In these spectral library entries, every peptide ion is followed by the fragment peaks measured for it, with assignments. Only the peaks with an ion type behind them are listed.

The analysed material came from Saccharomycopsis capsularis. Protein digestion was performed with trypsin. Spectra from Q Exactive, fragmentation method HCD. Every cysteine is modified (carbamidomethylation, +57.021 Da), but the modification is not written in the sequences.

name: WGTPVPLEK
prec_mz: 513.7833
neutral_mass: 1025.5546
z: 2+
productMz: [102.055, 129.102, 130.086, 147.112, 159.091, 244.107, 258.144, 276.155, 294.180, 340.185, 341.710, 345.154, 383.226, 411.738, 468.279, 486.290, 585.354, 682.411, 783.453, 822.465, 840.478]
rel_int: [5, 49, 25, 30, 84, 32, 23, 17, 6, 21, 7, 16, 7, 6, 7, 100, 8, 31, 6, 5, 9]
label: ["immonium E", "y1-18", "y1-17", "y1", "immonium W", "b2", "y2-18", "y2", "int(PVP)", "int(PLE)", "y6^2+", "b3", "y7-18^2+", "y8-18^2+", "y4-18", "y4", "y5", "y6", "y7", "y8-18", "y8"]
Match confidence: 99%

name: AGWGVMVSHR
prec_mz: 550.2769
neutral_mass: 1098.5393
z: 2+
productMz: [101.071, 110.071, 129.066, 159.091, 175.119, 216.113, 225.097, 244.107, 301.129, 312.175, 372.164, 393.204, 399.209, 477.733, 498.278, 629.316, 728.382, 785.405]
rel_int: [3, 10, 6, 100, 25, 4, 4, 25, 7, 5, 21, 5, 18, 12, 22, 49, 16, 57]
label: ["a2", "immonium H", "b2", "immonium W", "y1", "int(GW-28)", "int(SH)", "int(GW)", "int(GWG)", "y2", "b4", "y7^2+", "y3", "y8-17^2+", "y4", "y5", "y6", "y7"]
Match confidence: 99%